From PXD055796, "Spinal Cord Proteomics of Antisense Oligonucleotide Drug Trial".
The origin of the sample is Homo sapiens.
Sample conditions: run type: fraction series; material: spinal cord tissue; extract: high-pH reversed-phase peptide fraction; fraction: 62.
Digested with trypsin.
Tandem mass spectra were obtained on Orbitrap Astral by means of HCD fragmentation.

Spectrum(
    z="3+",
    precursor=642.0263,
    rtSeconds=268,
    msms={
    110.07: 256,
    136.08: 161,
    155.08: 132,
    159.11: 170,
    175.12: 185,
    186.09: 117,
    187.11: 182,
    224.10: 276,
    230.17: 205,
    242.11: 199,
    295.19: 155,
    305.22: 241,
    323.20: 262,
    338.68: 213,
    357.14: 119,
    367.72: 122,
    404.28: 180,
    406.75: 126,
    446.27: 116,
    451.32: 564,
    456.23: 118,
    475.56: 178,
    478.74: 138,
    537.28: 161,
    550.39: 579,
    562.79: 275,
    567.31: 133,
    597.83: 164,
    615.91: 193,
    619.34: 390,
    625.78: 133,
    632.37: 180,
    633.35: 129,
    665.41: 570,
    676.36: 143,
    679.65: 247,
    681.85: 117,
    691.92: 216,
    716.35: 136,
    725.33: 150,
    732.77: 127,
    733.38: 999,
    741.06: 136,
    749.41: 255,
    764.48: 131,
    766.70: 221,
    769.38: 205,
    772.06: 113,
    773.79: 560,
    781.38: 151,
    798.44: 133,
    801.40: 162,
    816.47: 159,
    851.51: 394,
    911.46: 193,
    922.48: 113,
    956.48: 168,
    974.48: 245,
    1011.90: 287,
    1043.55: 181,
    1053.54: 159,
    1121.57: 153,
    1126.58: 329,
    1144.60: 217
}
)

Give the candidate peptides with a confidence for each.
{"(tmtpro)-EGQGGPGSVSVDVK(tmtpro)": "very strong"}

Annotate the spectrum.
int. PGS-H2O 224.10 | int. PGS 242.11 | whole tag 305.22 | y(1) 451.32 | y(2) 550.39 | b(3) 619.34 | y(3) 665.41 | b(4) 676.36 | b(5)-NH3 716.35 | b(5) 733.38 | y(4) 764.48 | y(5) 851.51 | b(8)-H2O 956.48 | b(8) 974.48

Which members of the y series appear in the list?
y1, y2, y3, y4 and y5.